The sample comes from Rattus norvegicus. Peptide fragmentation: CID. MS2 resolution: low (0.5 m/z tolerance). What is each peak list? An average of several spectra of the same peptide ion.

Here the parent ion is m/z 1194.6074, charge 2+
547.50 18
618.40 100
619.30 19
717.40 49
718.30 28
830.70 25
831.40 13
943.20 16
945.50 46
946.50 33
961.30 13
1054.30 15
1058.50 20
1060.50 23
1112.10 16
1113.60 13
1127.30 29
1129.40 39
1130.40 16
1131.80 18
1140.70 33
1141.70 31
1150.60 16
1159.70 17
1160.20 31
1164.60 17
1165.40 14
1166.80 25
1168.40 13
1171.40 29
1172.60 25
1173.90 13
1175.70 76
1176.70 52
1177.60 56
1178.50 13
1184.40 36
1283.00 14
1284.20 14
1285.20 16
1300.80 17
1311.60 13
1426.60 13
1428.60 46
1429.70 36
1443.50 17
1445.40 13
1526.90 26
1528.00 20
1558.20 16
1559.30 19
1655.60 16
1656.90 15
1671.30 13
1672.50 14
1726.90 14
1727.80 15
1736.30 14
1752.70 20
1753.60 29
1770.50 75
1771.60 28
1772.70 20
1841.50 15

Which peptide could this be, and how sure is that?
ATGSESEAQVEQLLDLVAC[Carbamidomethyl]LVR
ID confidence: 99%

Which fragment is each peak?
547.50: y(4)+, 618.40: y(5)+, 619.30: y(5)+ isotope, 717.40: y(6)+, 718.30: y(6)+ isotope, 830.70: y(7)+, 943.20: b(10)-NH3+, 945.50: y(8)+, 946.50: y(8)+ isotope, 1058.50: y(9)+, 1426.60: b(14)-NH3+, 1428.60: y(12)+, 1429.70: y(12)+ isotope, 1443.50: b(14)+, 1726.90: y(15)+, 1727.80: y(15)+ isotope, 1752.70: b(17)-H2O+

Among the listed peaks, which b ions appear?
b14.

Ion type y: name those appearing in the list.
y4, y5, y6, y7, y8, y9, y12 and y15.

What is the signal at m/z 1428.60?
That peak, m/z 1428.60, is y(12)+: the last 12 residues (EQLLDLVACLVR), charge 1+.